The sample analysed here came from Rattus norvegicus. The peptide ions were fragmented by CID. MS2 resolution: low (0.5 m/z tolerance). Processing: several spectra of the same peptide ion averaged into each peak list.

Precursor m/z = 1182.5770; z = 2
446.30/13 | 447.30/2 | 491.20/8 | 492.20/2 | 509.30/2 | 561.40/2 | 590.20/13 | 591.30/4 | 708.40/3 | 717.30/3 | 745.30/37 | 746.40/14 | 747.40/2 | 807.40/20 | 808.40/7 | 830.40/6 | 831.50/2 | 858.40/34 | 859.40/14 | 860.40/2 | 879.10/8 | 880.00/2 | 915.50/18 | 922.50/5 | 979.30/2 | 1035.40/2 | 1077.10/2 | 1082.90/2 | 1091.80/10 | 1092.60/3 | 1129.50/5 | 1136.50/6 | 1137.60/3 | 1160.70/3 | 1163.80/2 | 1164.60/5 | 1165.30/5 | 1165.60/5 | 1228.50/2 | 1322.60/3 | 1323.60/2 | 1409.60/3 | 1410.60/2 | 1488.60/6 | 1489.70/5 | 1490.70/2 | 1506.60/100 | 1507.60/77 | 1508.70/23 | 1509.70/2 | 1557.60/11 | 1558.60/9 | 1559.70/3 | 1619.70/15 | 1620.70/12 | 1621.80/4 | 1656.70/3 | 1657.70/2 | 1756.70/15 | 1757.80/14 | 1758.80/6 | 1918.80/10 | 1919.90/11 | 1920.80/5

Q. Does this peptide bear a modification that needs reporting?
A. Yep: cyclisation to pyroglutamate on Q1.

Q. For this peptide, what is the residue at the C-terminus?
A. R = arginine.

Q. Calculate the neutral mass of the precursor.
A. Subtract 1.00728 from the m/z and multiply the result by 2: 2363.139 Da.

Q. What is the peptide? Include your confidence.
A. Q[-17.0265]APQTVHLPSGETLDVFDAAER
Conf.: confident, 99%

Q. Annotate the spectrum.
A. y4 (446.30) | y6 (708.40) | y7 (807.40) | y8 (922.50) | y9 (1035.40) | y10 (1136.50) | y12 (1322.60) | y13 (1409.60) | y14 (1506.60) | y15 (1619.70) | y16 (1756.70) | y16 2+ (879.10) | y20 2+ (1091.80) | b5 (509.30) | b7 (745.30) | b8 (858.40) | b12 (1228.50) | b15 (1557.60) | b16 (1656.70) | b18 (1918.80) | y14-H2O (1488.60) | b5-H2O (491.20) | b6-H2O (590.20) | a7 (717.30) | a8 (830.40) | y4 13C (447.30) | b7 13C (746.40) | y7 13C (808.40) | b8 13C (859.40) | y10 13C (1137.60) | y12 13C (1323.60) | y13 13C (1410.60) | y14 13C (1507.60) | b15 13C (1558.60) | y15 13C (1620.70) | b16 13C (1657.70) | y16 13C (1757.80) | b18 13C (1919.90)

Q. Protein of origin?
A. Cytoplasmic aconitate hydratase (Aco1, Q63270), residues 737 to 758.

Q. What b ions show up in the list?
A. b5, b7, b8, b12, b15, b16 and b18.